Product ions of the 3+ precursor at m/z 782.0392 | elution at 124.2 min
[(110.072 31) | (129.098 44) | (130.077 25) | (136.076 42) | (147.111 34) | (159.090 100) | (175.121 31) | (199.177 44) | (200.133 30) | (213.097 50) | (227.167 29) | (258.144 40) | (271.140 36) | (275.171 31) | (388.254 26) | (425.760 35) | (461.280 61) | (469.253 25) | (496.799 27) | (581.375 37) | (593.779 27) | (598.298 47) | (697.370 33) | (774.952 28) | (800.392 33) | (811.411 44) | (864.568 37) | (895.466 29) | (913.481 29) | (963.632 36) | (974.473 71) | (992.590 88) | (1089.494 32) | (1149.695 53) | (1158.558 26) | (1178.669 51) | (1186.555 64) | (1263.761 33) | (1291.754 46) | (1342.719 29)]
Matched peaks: y7 at 974.473 | y9 at 1186.555 | b4 at 461.280 | y4 at 598.298 | a2 at 199.177 | y6 at 811.411 | Imm-Y at 136.076 | b7 at 800.392 | y5 at 697.370 | y8 at 1089.494 | Imm-H at 110.072 | y1 at 175.121 | b8 at 913.481 | b8-H2O at 895.466 | y9++ at 593.779 | b10 at 1158.558 | y3 at 469.253
Assignment: IIAYHDSIMNPDYNVEFFR (0.99)
Modified residues: none | Molecular formula: C108H154N26O31S | Error: -1.5 ppm | Matched intensity: 41% | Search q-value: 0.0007 | Peptide ends: one end was not made by the enzyme | Order not shown by the fragments: I1-Y4, H5-S7, M9-N10

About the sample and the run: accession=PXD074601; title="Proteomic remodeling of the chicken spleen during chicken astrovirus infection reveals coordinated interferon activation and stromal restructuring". Species sampled: Gallus gallus. Experimental condition: strain: specific-pathogen-free White Leghorn; material: spleen; time: 4 days post-infection. Peptides were produced with trypsin as the protease. MS/MS acquired on Q Exactive.